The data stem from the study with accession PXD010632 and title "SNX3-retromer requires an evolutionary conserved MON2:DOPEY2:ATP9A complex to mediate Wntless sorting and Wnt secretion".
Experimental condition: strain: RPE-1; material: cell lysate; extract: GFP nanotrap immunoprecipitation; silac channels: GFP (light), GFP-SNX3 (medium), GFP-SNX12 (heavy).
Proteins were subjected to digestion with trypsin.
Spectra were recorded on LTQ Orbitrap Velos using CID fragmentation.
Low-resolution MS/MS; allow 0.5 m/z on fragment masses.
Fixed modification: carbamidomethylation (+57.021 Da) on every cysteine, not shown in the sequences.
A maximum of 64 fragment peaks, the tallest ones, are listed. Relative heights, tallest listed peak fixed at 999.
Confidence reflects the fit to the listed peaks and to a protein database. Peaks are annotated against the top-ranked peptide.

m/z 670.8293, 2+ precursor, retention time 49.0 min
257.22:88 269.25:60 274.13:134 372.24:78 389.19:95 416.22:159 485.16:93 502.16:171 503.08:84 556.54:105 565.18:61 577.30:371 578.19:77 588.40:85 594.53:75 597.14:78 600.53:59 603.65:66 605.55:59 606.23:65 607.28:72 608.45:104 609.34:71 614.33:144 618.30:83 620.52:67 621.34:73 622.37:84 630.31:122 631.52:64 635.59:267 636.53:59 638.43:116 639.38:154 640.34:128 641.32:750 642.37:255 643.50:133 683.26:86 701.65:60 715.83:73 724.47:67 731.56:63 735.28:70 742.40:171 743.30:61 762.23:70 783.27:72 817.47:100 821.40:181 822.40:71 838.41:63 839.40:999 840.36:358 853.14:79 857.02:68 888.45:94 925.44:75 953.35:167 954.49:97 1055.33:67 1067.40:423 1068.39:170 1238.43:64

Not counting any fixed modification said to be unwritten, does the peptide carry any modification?
Yes, the peptide carries a heavy SILAC label on K12.

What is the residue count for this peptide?
12 amino acid residues.

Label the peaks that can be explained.
269.25: y3 +GGK(+8); 416.22: y4 +F; 641.32: y6 +PQ; 742.40: y7 +T; 839.40: y8 +P; 953.35: y9 +N; 1067.40: y10 +N; 614.33: y11(2+) +C; 274.13: b2 +LC; 502.16: b4 +NN; 925.44: b8; 724.47: y7-H2O; 821.40: y8-H2O; 485.16: b4-NH3; 683.26: b6-NH3; 1055.33: b9-NH3; 642.37: y6 iso1; 743.30: y7 iso1; 840.36: y8 iso1; 954.49: y9 iso1; 1068.39: y10 iso1

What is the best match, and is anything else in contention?
LCNNPTPQFGGK(+8), 0.99

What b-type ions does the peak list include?
b2, b4 and b8.

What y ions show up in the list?
y3, y4, y6, y7, y8, y9, y10 and y11.